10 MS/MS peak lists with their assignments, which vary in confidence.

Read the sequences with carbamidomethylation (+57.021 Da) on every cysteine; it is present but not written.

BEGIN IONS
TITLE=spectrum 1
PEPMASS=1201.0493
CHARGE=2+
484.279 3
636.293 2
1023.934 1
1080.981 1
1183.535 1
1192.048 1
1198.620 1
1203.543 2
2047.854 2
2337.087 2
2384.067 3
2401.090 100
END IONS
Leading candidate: QLIEPVQYDEQGM[Oxidation]AFSTSEGR [0.60]; or another sequence or form [0.40]
Labelled peaks:
mz,ion
2401.090,precursor+
484.279,b4+
636.293,y6+
1192.048,precursor-H2O++
1023.934,y18++

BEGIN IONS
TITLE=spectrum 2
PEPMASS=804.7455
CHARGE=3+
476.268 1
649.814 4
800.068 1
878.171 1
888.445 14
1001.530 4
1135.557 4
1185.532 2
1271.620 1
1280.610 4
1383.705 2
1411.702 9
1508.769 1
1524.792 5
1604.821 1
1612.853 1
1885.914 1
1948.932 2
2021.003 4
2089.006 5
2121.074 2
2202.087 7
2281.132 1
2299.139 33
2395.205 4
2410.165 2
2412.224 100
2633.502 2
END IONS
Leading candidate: IPLGFYYGHSYILPWESELK [0.90]
Bond coverage: 8 of 19
Protein: Dual E2 ubiquitin-conjugating enzyme/E3 ubiquitin-protein ligase BIRC6 (Birc6, O88738)
Labelled peaks:
mz,ion
2412.224,precursor+
2299.139,y19+
888.445,y7+
1411.702,b12+
2202.087,y18+
1524.792,b13+
2089.006,y17+
1135.557,b10+
1001.530,y8+
649.814,b11++
1280.610,b11-H2O+
1383.705,a12+
2281.132,y19-H2O+
476.268,y4+

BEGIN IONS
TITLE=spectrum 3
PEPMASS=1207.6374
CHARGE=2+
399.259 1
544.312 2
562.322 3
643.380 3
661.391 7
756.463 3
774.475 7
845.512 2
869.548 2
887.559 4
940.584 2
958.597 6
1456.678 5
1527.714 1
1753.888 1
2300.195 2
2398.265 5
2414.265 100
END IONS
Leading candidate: SVVLYVILAPFDNEQSDLVHR [0.90]
Bond coverage: 6 of 20
Protein: 26S proteasome non-ATPase regulatory subunit 12 (Psmd12, Q9D8W5)
Labelled peaks:
mz,ion
2414.265,precursor+
661.391,b6+
774.475,b7+
958.597,b9+
1456.678,y12+
887.559,b8+
562.322,b5+
643.380,b6-H2O+
756.463,b7-H2O+
544.312,b5-H2O+
940.584,b9-H2O+
869.548,b8-H2O+
1527.714,y13+
1753.888,y15+
399.259,b4+

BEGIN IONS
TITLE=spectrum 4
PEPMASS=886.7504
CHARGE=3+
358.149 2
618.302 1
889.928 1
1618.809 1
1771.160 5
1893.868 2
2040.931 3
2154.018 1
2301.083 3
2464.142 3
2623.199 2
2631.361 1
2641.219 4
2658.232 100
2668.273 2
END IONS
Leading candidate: GHYFLFDCPGQVELCTHHTALR [0.90]
Bond coverage: 7 of 21
Protein: GPN-loop GTPase 2 (Gpn2, Q8VEJ1)
Labelled peaks:
mz,ion
2658.232,precursor+
2040.931,y17+
2464.142,y20+
2301.083,y19+
1893.868,y16+
358.149,b3+
618.302,b5+
2154.018,y18+
1618.809,y14+
889.928,y15++

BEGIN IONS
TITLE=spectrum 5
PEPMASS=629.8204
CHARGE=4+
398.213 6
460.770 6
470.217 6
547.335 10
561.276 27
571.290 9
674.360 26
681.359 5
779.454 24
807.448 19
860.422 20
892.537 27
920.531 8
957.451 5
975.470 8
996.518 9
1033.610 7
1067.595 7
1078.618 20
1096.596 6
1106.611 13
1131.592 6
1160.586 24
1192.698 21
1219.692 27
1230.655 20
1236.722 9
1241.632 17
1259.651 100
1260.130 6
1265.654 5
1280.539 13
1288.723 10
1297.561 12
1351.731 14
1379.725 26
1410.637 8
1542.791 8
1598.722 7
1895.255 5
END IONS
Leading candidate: VRKYPYLWLCYNGEIYNHK [0.99]
Bond coverage: 11 of 18
Protein: Asparagine synthetase [glutamine-hydrolyzing] (Asns, Q61024)
Labelled peaks:
mz,ion
892.537,a7+
561.276,y4+
1219.692,b9+
674.360,y5+
1379.725,b10+
779.454,a6+
1078.618,a8+
860.422,y7+
807.448,b6+
1351.731,a10+
1106.611,b8+
1280.539,y10-NH3+
1297.561,y10+
547.335,b4+
920.531,b7+
1410.637,y11+
1542.791,b11+
398.213,y3+
460.770,b7++
681.359,b10-H2O++

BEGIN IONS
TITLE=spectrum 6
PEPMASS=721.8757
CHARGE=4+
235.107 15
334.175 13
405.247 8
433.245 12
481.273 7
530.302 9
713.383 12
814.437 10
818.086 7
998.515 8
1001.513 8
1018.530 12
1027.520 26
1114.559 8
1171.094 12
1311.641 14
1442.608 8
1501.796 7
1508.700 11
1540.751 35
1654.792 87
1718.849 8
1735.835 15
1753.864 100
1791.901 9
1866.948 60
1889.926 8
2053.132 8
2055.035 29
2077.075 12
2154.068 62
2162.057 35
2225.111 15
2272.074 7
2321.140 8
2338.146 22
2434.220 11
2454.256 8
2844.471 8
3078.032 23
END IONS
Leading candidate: YAVVLNATWLVNSAAHLYGYRPYDK [0.90]
Bond coverage: 10 of 24
Labelled peaks:
mz,ion
1753.864,y15+
1654.792,y14+
2154.068,y18+
1866.948,y16+
1540.751,y13+
235.107,b2+
1735.835,y15-H2O+
2225.111,y19+
1311.641,y10+
334.175,b3+
1018.530,b9+
433.245,b4+
2434.220,y21-H2O+
814.437,b8-H2O+
405.247,a4+
1001.513,b9-NH3+
2321.140,y20-H2O+
818.086,y21+++

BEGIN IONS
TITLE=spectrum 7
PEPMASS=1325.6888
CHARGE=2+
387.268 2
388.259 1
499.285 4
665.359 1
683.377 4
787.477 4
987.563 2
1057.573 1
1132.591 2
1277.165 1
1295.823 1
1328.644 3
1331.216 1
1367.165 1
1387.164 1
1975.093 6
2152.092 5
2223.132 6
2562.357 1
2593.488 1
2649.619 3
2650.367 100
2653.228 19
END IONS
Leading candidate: VLSQAPSPLYSVEFSEEPFGVIVR [0.90]
Bond coverage: 6 of 23
Protein: Lysosomal alpha-glucosidase (Gaa, P70699)
Labelled peaks:
mz,ion
2650.367,precursor+
2223.132,y20+
2152.092,y19+
499.285,b5+
787.477,y7+
683.377,b7+
1132.591,y10+
387.268,y3+
665.359,b7-H2O+

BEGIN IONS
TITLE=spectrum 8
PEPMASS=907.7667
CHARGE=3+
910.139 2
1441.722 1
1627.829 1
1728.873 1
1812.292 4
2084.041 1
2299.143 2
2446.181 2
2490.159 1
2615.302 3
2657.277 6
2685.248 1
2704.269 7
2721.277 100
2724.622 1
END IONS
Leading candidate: M[Oxidation]QM[Oxidation]NTNQLTSVHADLCQLCLLAK [0.90]
Bond coverage: 6 of 22
Labelled peaks:
mz,ion
2721.277,precursor+
2446.181,y21+
2299.143,y20+
1728.873,y15+
2084.041,y18+
1441.722,y12+
1627.829,y14+

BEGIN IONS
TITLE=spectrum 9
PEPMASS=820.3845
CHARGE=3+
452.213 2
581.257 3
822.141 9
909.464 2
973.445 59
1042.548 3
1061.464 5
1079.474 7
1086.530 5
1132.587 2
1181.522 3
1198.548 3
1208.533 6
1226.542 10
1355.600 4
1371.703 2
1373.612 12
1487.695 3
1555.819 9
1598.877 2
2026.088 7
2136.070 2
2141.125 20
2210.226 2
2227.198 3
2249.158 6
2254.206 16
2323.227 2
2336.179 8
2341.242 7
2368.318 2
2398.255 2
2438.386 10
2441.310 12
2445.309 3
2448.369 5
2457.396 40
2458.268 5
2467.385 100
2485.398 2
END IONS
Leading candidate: M[Oxidation]FHFWVNTFFIPGPEETSEK [0.60]; or another sequence or form [0.40]
Labelled peaks:
mz,ion
973.445,y9+
1373.612,b10+
1226.542,b9+
1079.474,b8+
1208.533,b9-H2O+
1061.464,b8-H2O+
1086.530,y10+
1355.600,b10-H2O+
1198.548,a9+

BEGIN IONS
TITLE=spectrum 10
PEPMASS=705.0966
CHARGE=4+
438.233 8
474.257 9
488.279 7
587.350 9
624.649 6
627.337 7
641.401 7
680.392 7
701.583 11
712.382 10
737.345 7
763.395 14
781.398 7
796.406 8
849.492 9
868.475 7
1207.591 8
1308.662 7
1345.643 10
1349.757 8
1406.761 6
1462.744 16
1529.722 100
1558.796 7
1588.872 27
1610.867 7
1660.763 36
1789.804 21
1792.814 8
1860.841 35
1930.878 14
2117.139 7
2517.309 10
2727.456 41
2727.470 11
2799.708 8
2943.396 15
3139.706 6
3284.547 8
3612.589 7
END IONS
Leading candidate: STVSVLGELAAEMGGAFDATFHSHLNR [0.90]
Bond coverage: 6 of 26
Protein: Mitotic checkpoint serine/threonine-protein kinase BUB1 beta (Bub1b, Q9Z1S0)
Labelled peaks:
mz,ion
1529.722,y14+
1660.763,y15+
1860.841,y17+
1789.804,y16+
763.395,y6+
474.257,b5+
868.475,b9-H2O+

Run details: Sample: Mus musculus. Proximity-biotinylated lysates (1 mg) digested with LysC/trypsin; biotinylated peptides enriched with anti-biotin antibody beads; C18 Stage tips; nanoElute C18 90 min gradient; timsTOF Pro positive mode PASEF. Digestion was done with trypsin. Mass spectrometer used: timsTOF Pro. The software merged each recognised isotope cluster into one peak at charge 1.